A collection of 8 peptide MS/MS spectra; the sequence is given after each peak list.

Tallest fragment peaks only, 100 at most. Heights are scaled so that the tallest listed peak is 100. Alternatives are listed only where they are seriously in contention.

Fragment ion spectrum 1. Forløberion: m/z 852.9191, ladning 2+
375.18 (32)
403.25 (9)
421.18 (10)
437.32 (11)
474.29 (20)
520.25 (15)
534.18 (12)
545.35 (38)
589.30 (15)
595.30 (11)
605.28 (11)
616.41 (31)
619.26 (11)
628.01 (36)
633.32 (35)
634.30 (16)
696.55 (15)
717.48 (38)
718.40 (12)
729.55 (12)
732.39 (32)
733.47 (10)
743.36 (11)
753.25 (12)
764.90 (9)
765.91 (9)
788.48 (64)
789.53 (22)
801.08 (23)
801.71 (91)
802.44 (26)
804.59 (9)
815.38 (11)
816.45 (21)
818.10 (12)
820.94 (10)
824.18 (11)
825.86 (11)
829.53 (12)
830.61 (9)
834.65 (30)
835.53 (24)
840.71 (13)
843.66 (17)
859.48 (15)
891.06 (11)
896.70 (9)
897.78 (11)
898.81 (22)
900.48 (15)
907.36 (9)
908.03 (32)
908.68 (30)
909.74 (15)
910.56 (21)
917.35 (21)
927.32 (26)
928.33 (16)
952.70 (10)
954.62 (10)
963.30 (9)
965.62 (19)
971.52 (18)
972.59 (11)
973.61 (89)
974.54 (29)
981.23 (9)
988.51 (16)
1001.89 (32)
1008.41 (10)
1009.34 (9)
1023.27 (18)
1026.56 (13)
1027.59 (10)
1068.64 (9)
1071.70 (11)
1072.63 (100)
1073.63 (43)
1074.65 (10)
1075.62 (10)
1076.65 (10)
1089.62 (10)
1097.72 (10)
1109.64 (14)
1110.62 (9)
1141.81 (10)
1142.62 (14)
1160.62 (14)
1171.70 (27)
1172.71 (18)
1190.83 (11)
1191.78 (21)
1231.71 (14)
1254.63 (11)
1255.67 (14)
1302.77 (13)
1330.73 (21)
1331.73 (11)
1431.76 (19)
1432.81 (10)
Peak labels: 1072.63 y11, 973.61 y10, 788.48 y8, 1073.63 y11 isotope, 545.35 y5, 717.48 y7, 633.32 b5, 375.18 a3 or y3, 732.39 b6, 616.41 y6, 974.54 y10 isotope, 1171.70 y12, 789.53 y8 isotope, 1330.73 b13, 474.29 y4, 1431.76 y14, 971.52 b9-NH3, 1172.71 y12 isotope, 634.30 b5 isotope, 988.51 b9, 859.48 y9, 900.48 b8-NH3, 1231.71 b12, 1160.62 b11, 1142.62 b11-H2O, 1302.77 y13, 718.40 y7 isotope, 534.18 b4, 972.59 b9-NH3 isotope, 1331.73 b13 isotope, 733.47 b6 isotope, 1432.81 y14 isotope, 1089.62 b10, 403.25 b3
Sequence: IC[Carbamidomethyl]EMVVNAATAAVAER
Match probability: 99%
Calculated monoisotopic mass: 1703.8335 Da
Cleavages seen: 12 of 15
Protein: Glucosamine/galactosamine-6-phosphate isomerase domain-containing protein (CHLRE_08g370650v5, A0A2K3DH97)
Residues: 94-109
Taxon: Chlamydomonas reinhardtii
Order not fixed by the main ion series: I1-C2, A14-R16

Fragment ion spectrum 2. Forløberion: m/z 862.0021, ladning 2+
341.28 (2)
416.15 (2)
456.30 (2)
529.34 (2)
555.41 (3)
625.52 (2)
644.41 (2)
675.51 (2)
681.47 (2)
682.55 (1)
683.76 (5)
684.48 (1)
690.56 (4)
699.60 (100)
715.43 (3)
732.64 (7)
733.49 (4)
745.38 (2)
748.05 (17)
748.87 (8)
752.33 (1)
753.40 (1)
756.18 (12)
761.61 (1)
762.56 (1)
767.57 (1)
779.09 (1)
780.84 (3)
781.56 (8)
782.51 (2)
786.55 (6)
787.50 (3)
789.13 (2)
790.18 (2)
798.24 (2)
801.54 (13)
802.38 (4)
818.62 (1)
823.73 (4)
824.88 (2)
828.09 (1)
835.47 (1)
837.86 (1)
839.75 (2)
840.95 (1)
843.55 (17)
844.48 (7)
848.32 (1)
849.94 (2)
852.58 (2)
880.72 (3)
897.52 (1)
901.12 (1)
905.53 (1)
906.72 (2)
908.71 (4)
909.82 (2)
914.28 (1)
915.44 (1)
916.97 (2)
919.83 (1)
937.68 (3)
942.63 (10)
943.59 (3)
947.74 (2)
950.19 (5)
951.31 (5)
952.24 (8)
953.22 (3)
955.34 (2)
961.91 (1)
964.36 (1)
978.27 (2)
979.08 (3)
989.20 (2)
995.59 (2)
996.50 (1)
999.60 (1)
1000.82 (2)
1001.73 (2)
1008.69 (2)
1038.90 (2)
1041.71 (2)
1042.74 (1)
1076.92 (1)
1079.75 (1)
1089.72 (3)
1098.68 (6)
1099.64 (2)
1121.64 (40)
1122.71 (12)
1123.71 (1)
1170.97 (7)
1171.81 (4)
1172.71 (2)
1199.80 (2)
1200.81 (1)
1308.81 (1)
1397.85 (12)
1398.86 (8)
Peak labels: 699.60 y15 2+, 843.55 y9, 756.18 y16 2+, 1397.85 y15, 942.63 y10, 1398.86 y15 isotope, 781.56 b8, 844.48 y9 isotope, 1098.68 y12, 786.55 y8, 880.72 b9, 943.59 y10 isotope, 715.43 y7, 937.68 b10, 787.50 y8 isotope, 782.51 b8 isotope, 1008.69 b11, 1099.64 y12 isotope, 644.41 y6
Sequence: VLIPTTGVVGAADIAAVR
Match probability: 99%
Calculated monoisotopic mass: 1722.0040 Da
Cleavages seen: 8 of 17
Protein: Uncharacterized protein (CHLRE_01g019100v5, A0A2K3E609)
Residues: 61-78
Taxon: Chlamydomonas reinhardtii
Order not fixed by the main ion series: V1-L2, P4-T6, G7-V8, D13-R18

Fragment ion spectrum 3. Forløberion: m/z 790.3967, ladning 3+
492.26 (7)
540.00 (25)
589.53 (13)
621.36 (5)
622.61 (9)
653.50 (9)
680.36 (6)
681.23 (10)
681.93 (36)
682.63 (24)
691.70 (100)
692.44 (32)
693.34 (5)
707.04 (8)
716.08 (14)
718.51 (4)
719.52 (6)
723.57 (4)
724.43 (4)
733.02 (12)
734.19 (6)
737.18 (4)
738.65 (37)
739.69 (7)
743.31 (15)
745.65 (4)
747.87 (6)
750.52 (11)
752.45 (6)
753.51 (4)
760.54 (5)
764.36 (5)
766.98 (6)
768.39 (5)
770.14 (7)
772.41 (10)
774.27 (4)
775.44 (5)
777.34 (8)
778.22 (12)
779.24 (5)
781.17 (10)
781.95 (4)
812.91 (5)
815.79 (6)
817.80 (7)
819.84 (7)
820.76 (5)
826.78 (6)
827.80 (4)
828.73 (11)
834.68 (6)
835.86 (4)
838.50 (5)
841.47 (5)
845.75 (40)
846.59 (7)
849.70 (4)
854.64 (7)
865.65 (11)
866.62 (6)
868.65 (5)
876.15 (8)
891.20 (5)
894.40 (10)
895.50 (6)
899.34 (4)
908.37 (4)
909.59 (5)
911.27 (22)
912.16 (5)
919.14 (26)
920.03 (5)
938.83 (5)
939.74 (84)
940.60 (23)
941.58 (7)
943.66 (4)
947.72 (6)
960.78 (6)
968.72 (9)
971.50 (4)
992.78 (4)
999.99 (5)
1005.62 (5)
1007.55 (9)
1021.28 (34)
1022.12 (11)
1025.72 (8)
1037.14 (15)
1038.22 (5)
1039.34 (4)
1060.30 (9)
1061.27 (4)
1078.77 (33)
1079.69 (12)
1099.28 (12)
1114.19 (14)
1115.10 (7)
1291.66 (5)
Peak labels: 939.74 y17 2+, 845.75 y15 2+, 738.65 y13 2+, 681.93 y12 2+, 1021.28 y18 2+, 1078.77 y19 2+ or y9, 540.00 y9 2+, 911.27 y16 2+, 743.31 y20 3+, 1114.19 y20 2+, 589.53 y10 2+, 894.40 b9, 681.23 y18 3+, 1007.55 b10, 653.50 y11 2+, 492.26 b5, 680.36 b7, 895.50 b9 isotope, 1291.66 b13
Sequence: AAADYGMDVIGQVPLHVDIQTR
Match probability: 99%
Calculated monoisotopic mass: 2368.1845 Da
Cleavages seen: 10 of 21
Protein: Uncharacterized protein (CHLRE_10g427050v5, A0A2K3D9L0)
Residues: 267-288
Taxon: Chlamydomonas reinhardtii
Order not fixed by the main ion series: A3-D4, D8-V9, P14-R22

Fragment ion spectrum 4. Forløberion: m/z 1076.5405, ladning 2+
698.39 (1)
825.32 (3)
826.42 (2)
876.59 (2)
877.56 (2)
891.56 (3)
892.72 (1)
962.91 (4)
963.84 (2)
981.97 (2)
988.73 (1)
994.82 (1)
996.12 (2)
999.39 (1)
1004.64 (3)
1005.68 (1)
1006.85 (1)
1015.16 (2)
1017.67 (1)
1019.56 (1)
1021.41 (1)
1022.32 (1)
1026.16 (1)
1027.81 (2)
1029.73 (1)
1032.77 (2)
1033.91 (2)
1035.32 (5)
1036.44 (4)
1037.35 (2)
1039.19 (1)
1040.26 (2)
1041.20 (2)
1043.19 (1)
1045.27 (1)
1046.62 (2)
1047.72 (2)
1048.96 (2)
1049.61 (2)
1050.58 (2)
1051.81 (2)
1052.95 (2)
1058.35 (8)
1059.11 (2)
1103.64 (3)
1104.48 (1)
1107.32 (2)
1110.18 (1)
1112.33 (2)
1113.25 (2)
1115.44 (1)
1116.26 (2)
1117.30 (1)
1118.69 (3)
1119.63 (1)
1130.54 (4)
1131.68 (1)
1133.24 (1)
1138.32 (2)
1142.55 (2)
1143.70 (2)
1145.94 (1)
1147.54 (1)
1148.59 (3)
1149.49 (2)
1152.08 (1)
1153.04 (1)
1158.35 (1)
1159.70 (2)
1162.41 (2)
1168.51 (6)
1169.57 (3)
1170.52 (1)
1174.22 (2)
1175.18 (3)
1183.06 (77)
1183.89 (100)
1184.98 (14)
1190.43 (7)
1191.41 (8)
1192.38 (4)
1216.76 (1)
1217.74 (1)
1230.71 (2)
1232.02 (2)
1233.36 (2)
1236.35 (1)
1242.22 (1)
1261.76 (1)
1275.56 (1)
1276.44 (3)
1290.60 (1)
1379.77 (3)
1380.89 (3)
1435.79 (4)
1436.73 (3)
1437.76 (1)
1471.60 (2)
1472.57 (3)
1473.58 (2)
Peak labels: 1130.54 b10-H2O, 1148.59 b10, 1004.64 y10, 1103.64 y11, 891.56 y9, 1379.77 y13, 1149.49 b10 isotope, 1005.68 y10 isotope, 1131.68 b10-H2O isotope, 892.72 y9 isotope, 1104.48 y11 isotope
Sequence: C[Carbamidomethyl]VAWGAQYLVIGFASGDIPK
Match probability: 90%
Calculated monoisotopic mass: 2151.0823 Da
Cleavages seen: 4 of 19
Protein: Enoyl reductase (ER) domain-containing protein (CHLRE_16g674050v5, A0A2K3CVJ6)
Residues: 237-256
Taxon: Chlamydomonas reinhardtii
Order not fixed by the main ion series: C1-Q7, Y8-L9, G12-K20

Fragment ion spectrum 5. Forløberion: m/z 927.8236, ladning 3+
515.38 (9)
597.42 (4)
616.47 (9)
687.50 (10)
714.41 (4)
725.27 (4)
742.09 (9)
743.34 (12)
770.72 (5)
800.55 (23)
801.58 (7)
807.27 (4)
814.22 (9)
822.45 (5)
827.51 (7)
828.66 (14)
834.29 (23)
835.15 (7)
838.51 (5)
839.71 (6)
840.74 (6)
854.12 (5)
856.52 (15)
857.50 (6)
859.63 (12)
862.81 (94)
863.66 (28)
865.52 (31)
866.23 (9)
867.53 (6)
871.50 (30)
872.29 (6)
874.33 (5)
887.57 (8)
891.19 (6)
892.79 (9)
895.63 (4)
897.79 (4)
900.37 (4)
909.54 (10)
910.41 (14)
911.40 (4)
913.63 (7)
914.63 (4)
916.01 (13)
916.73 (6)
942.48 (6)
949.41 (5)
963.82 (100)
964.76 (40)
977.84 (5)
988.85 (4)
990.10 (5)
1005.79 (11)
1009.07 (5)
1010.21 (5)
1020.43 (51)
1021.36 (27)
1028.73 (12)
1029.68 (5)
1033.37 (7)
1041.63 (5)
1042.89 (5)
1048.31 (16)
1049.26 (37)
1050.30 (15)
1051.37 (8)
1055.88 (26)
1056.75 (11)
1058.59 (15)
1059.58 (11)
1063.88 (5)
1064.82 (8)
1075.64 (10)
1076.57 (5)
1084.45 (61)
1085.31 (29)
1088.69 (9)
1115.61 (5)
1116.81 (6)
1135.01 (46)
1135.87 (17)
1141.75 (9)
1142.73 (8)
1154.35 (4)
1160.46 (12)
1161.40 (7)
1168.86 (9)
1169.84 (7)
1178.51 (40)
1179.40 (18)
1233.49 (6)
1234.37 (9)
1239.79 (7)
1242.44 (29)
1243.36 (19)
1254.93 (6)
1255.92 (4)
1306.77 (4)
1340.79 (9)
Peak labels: 963.82 y18 2+, 862.81 y16 2+, 1084.45 y21 2+, 1020.43 y19 2+, 1135.01 y22 2+, 1178.51 y23 2+, 1242.44 y24 2+, 1055.88 y20 2+, 800.55 y7, 834.29 y15 2+, 1058.59 b11, 856.52 b9, 743.34 b8, 1059.58 b11 isotope, 909.54 b10-H2O, 801.58 y7 isotope, 857.50 b9 isotope, 1115.61 b12, 838.51 b9-H2O
Sequence: AVQQSTGAIAMGPVMQGLLKPVNDLSR
Match probability: 90%
Calculated monoisotopic mass: 2780.4677 Da
Cleavages seen: 10 of 26
Protein: Phosphate acetyltransferase (CHLRE_17g699000v5, A0A2K3CNT9)
Residues: 754-780
Taxon: Chlamydomonas reinhardtii
Order not fixed by the main ion series: A1-Q3, A10-M11, P13-K20, P21-R27

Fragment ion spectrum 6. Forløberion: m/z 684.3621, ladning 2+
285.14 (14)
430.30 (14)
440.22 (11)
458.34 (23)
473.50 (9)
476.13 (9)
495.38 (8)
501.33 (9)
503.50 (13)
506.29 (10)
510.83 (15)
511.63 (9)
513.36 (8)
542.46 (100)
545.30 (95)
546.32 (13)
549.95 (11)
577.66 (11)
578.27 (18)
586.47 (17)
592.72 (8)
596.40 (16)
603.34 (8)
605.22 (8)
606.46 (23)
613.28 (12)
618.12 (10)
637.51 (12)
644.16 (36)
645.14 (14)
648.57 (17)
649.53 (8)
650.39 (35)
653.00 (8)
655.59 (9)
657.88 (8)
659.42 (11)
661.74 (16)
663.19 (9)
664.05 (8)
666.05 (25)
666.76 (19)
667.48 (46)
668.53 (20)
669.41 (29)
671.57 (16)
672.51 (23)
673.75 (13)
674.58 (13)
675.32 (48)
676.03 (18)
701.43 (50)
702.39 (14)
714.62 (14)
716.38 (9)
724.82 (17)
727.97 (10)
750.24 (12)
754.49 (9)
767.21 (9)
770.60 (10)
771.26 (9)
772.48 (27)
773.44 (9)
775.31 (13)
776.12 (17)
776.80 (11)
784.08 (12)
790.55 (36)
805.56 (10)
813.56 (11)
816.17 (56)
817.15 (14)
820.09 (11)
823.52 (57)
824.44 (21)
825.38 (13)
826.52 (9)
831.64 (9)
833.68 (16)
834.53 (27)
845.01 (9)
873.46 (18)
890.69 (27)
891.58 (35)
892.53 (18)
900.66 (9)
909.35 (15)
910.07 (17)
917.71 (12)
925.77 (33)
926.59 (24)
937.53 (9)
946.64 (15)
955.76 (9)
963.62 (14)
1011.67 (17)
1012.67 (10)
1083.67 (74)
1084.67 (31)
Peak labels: 542.46 y11 2+, 545.30 y5, 1083.67 y11, 823.52 b10, 701.43 y7, 675.32 precursor-H2O 2+, 667.48 b8, 1084.67 y11 isotope, 772.48 y8, 824.44 b10 isotope, 668.53 b8 isotope, 873.46 y9, 596.40 b7, 285.14 b4, 430.30 y4-H2O, 702.39 y7 isotope, 546.32 y5 isotope, 805.56 b10-H2O, 773.44 y8 isotope, 754.49 y8-H2O, 495.38 b6
Sequence: AAAAPLTAGVPASDR
Match probability: 99%
Calculated monoisotopic mass: 1366.7205 Da
Cleavages seen: 5 of 14
Protein: cysteine-S-conjugate beta-lyase (CHLRE_16g669550v5, A0A2K3CUB3)
Residues: 681-695
Taxon: Chlamydomonas reinhardtii
Order not fixed by the main ion series: P5-L6, G9-V10, P11-R15

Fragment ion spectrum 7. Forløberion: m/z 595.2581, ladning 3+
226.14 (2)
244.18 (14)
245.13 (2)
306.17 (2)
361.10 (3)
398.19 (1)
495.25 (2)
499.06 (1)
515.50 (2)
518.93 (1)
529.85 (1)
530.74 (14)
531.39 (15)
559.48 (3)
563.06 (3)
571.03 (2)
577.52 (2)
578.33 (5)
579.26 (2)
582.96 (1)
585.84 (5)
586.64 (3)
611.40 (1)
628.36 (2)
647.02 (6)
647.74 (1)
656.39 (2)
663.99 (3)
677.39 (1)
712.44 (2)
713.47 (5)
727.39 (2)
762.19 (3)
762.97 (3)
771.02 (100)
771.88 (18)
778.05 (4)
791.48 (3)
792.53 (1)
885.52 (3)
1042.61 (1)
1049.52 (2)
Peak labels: 771.02 b13 2+, 244.18 y2, 647.02 y11 2+, 713.47 b12 2+, 778.05 y13 2+, 663.99 b11 2+, 361.10 b3, 712.44 y12 2+
Sequence: NDMMPHREEDAVDPK
Match probability: 99%
Calculated monoisotopic mass: 1782.7665 Da
Cleavages seen: 6 of 14
Protein: 38 kDa ribosome-associated protein (Rap38, Q6Y682)
Residues: 176-190
Taxon: Chlamydomonas reinhardtii
Order not fixed by the main ion series: N1-D2, P5-A11, P14-K15

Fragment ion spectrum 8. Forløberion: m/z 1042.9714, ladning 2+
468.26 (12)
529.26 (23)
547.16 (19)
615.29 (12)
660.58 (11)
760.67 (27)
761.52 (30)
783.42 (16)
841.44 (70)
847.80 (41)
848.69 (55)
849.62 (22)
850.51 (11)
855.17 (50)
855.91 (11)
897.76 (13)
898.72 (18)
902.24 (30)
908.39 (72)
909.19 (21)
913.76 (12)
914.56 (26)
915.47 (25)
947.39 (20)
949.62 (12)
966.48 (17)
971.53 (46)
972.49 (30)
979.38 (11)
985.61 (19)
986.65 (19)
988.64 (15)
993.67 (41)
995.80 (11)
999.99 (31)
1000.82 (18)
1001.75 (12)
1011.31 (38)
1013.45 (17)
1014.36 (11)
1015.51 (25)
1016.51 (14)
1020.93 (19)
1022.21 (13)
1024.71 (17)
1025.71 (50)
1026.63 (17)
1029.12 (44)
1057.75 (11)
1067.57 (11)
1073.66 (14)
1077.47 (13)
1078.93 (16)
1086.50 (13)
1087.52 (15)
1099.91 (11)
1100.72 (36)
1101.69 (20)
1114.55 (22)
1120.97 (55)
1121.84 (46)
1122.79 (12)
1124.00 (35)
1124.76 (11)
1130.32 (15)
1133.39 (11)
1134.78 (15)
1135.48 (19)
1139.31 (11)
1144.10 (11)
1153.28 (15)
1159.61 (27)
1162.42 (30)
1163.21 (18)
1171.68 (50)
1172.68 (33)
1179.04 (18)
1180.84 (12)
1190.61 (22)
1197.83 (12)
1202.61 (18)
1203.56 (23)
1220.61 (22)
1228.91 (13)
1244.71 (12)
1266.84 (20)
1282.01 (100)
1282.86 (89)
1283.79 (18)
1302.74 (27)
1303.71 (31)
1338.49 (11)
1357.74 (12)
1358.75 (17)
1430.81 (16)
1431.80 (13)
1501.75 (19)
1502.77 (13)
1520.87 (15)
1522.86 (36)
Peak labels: 1171.68 y11, 971.53 y9, 993.67 y18 2+, 1100.72 y10, 1172.68 y11 isotope, 972.49 y9 isotope, 1302.74 y12, 914.56 b8 or y8, 1114.55 b10, 1101.69 y10 isotope, 1501.75 y14, 985.61 b9, 1430.81 y13, 783.42 b7, 1502.77 y14 isotope, 1431.80 y13 isotope, 1357.74 b13, 615.29 y5, 468.26 y4
Sequence: VPEEEAQMAEGGELFAYSK
Match probability: 90%
Calculated monoisotopic mass: 2083.9408 Da
Cleavages seen: 10 of 18
Protein: tRNA (guanine-N(7)-)-methyltransferase non-catalytic subunit (CHLRE_08g374800v5, A0A2K3DHL4)
Residues: 552-570
Taxon: Chlamydomonas reinhardtii
Order not fixed by the main ion series: P2-E5, G11-E13, A16-K19

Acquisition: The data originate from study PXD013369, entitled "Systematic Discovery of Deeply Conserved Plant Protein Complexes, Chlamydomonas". Organism of origin: Chlamydomonas reinhardtii. Recorded for this sample: run type: fraction series; strain: UTEX 2337 (cell wall-less); material: whole cells; extract: nuclear extract (CelLytic PN kit); method: size exclusion fractionation (BioSep-SEC-s4000), Orbitrap Fusion; fraction: 34. The peptides come from proteins digested with trypsin. Fragment m/z values are accurate only to about 0.5.